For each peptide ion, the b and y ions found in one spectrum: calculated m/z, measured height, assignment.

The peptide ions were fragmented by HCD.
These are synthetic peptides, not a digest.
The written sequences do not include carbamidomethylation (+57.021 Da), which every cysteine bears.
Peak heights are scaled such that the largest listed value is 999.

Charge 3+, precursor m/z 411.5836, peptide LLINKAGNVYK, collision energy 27
147.113 82 y1
227.175 224 b2
310.176 75 y2
326.177 6 y6²⁺
340.259 3 b3
390.224 97 y7²⁺
409.245 22 y3
447.246 422 y8²⁺
503.788 999 y9²⁺
523.287 41 y4
560.330 521 y10²⁺
580.309 99 y5
651.346 227 y6
779.441 118 y7
893.484 93 y8
1006.568 4 y9

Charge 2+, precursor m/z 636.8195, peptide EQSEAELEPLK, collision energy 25
147.113 118 y1
258.108 249 b2
260.197 33 y2
345.140 28 b3
357.250 999 y3
474.183 25 b4
486.292 265 y4
508.269 75 y9²⁺
599.376 317 y5
728.419 416 y6
799.456 685 y7
916.389 58 b8
928.499 183 y8
1015.531 740 y9

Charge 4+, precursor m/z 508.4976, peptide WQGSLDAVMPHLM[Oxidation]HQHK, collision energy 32
147.113 63 y1
284.172 100 y2
315.145 157 b2
348.512 45 y8³⁺
372.167 42 b3
405.208 21 y6²⁺
412.230 26 y3
459.199 104 b4
473.737 358 y7²⁺
522.264 999 y8²⁺
549.289 36 y4
572.283 37 b5
587.784 397 y9²⁺
637.318 156 y10²⁺
672.837 176 y11²⁺
687.310 131 b6
696.325 72 y5
730.350 165 y12²⁺
758.347 40 b7
809.409 101 y6
946.468 46 y7
1043.520 116 y8

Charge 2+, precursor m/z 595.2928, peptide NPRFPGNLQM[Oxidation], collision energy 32
166.053 999 y1
212.103 70 b2
294.112 213 y2
335.177 32 b6²⁺
368.204 261 b3
392.198 134 b7²⁺
407.196 48 y3
448.741 83 b8²⁺
512.770 49 b9²⁺
515.273 241 b4
521.239 41 y4
578.260 46 y5
612.325 52 b5
669.347 182 b6
675.313 121 y6
783.390 881 b7
822.381 38 y7
896.474 487 b8
1024.532 401 b9

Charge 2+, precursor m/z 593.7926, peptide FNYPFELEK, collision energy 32
147.113 77 y1
262.119 999 b2
276.155 74 y2
381.705 130 y6²⁺
389.239 145 y3
425.182 64 b3
463.237 58 y7²⁺
518.282 103 y4
522.235 3 b4
665.350 173 y5
762.403 819 y6
911.430 2 b7
925.467 307 y7
1039.510 61 y8

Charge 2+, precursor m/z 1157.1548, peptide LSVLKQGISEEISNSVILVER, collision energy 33
175.119 233 y1
201.123 102 b2
300.192 352 b3
304.162 111 y2
403.230 116 y3
413.276 119 b4
516.314 143 y4
541.371 51 b5
629.398 122 y5
669.429 330 b6
726.451 93 b7
728.466 51 y6
815.499 98 y7
839.535 94 b8
929.541 91 y8
951.021 299 y17²⁺
1007.563 117 y18²⁺
1016.573 315 y9
1129.658 265 y10
1258.700 219 y11
1387.743 242 y12
1474.775 929 y13
1587.859 177 y14
1644.880 999 y15
1772.939 683 y16
1901.034 139 y17

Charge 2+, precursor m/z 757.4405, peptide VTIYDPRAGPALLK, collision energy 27
147.113 199 y1
201.123 116 b2
260.197 186 y2
314.207 47 b3
373.281 46 y3
461.795 829 y9²⁺
477.271 37 b4
519.309 10 y10²⁺
541.371 18 y5
571.304 108 b11²⁺
592.298 277 b5
600.840 72 y11²⁺
627.846 98 b12²⁺
657.382 264 y12²⁺
684.388 17 b13²⁺
707.906 216 y13²⁺
845.452 12 b7
922.583 999 y9
973.510 15 b9
1037.610 66 y10
1141.600 104 b11
1200.674 116 y11
1254.684 199 b12
1313.758 58 y12
1367.768 136 b13

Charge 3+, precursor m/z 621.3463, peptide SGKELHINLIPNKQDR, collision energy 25
145.061 9 b2
175.119 65 y1
273.156 26 b3
290.146 6 y2
326.674 25 b6²⁺
379.201 380 y6²⁺
383.216 30 b7²⁺
402.198 53 b4
418.204 21 y3
435.743 46 y7²⁺
440.238 219 b8²⁺
492.285 8 y8²⁺
496.780 626 b9²⁺
515.282 44 b5
546.299 17 y4
549.307 33 y9²⁺
553.322 351 b10²⁺
605.849 63 y10²⁺
652.341 65 b6
660.342 34 y5
674.378 107 y11²⁺
730.920 103 y12²⁺
757.395 999 y6
765.425 41 b7
786.946 12 b14²⁺
795.442 130 y13²⁺
844.460 44 b15²⁺
859.489 9 y14²⁺
870.479 50 y7
879.468 24 b8
983.563 20 y8
992.552 100 b9
1097.606 30 y9
1105.636 108 b10
1210.690 7 y10

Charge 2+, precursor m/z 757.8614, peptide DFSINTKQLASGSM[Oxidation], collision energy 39
166.053 999 y1
253.085 551 y2
263.103 397 b2
310.107 145 y3
350.135 287 b3
397.139 168 y4
463.219 22 b4
468.176 49 y5
581.260 18 y6
678.309 32 b6
806.404 11 b7
837.413 21 y8
934.463 63 b8
938.461 15 y9
1047.547 18 b9
1052.504 21 y10

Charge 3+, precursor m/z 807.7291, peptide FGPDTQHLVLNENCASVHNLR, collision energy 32
175.119 501 y1
205.097 149 b2
270.156 289 y4²⁺
288.203 134 y2
319.690 146 y5²⁺
398.725 156 y7²⁺
402.246 426 y3
448.717 135 b8²⁺
535.762 265 y9²⁺
539.305 777 y4
611.814 153 b11²⁺
638.373 367 y5
657.304 129 y11²⁺
676.336 180 b12²⁺
713.846 221 y12²⁺
725.405 999 y6
733.357 152 b13²⁺
763.381 280 y13²⁺
783.342 279 b7
796.442 917 y7
813.372 181 b14²⁺
888.452 228 y15²⁺
896.426 349 b8
956.473 502 y8
995.495 438 b9
1060.519 176 y18²⁺
1070.516 440 y9
1108.579 475 b10
1313.602 217 y11
1351.664 256 b12

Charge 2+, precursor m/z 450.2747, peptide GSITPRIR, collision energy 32
145.061 166 b2
175.119 999 y1
258.145 306 b3
271.182 451 y4²⁺
288.203 172 y2
321.706 358 y5²⁺
359.193 392 b4
378.248 335 y6²⁺
421.764 312 y7²⁺
444.304 44 y3
541.357 871 y4
612.346 372 b6
642.405 491 y5
725.430 207 b7
755.489 84 y6

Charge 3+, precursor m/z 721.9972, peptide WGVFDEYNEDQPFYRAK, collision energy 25
147.113 9 y1
218.150 5 y2
244.108 376 b2
343.176 191 b3
374.251 24 y3
391.221 115 y6²⁺
455.251 39 y7²⁺
490.245 24 b4
512.764 25 y8²⁺
537.314 20 y4
577.285 31 y9²⁺
605.272 26 b5
634.307 121 y10²⁺
684.383 18 y5
715.839 320 y11²⁺
734.314 19 b6
780.360 278 y12²⁺
781.436 193 y6
837.873 323 y13²⁺
897.378 20 b7
909.494 71 y7
911.408 999 y14²⁺
960.942 358 y15²⁺
973.921 3 b15²⁺
989.453 664 y16²⁺
1009.439 20 b16²⁺
1011.421 11 b8
1024.521 27 y8
1140.463 8 b9
1153.564 9 y9
1255.490 26 b10
1383.549 10 b11